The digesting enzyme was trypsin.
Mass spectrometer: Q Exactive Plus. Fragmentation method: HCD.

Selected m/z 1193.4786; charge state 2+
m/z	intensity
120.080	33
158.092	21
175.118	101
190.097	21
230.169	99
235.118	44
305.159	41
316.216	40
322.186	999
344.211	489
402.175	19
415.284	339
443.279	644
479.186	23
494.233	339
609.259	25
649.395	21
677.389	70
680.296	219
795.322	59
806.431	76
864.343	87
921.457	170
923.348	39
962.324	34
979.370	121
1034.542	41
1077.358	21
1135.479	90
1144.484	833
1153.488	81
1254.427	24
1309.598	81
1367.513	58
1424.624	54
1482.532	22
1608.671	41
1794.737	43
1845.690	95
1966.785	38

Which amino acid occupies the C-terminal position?
It is arginine (R).

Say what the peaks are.
175.12 -> y1+, 322.19 -> y2+, 494.23 -> y4+, 609.26 -> y5+, 680.30 -> y6+, 795.32 -> y7+, 962.32 -> y8+, 344.21 -> b1+, 443.28 -> b2+, 677.39 -> b4+, 806.43 -> b5+, 921.46 -> b6+, 1034.54 -> b7+, 1309.60 -> b9+, 1424.62 -> b10+, 158.09 -> y1-NH3+, 305.16 -> y2-NH3+, 864.34 -> y8-H3PO4+, 979.37 -> y9-H3PO4+, 1254.43 -> y11-H3PO4+, 1367.51 -> y12-H3PO4+, 1482.53 -> y13-H3PO4+, 1845.69 -> y16-H3PO4+, 923.35 -> y16-H3PO4++, 1608.67 -> b12-H3PO4+, 1794.74 -> b14-H3PO4+, 1966.79 -> b16-H3PO4+, 316.22 -> a1+, 415.28 -> a2+, 649.40 -> a4+, 1144.48 -> parent-H3PO4++, 235.12 -> internal PH, 479.19 -> internal PHED, 120.08 -> immonium F, 230.17 -> intact tag

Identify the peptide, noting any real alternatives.
[TMT6plex]-NVPHEDIC[Carbamidomethyl]DDS[Phospho]DADGDFR
Assignment confidence: 99%

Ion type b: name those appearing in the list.
b1, b2, b4, b5, b6, b7, b9 and b10.

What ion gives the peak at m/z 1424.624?
For m/z 1424.624, the assignment is b10+: the first 10 residues (NVPHEDICDD), charge 1+.

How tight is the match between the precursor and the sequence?
From the calculated m/z, 1193.4782, an error of +0.3 ppm follows.

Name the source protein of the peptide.
Importin subunit alpha (kpna4, Q7ZVY9), residues 50 to 67.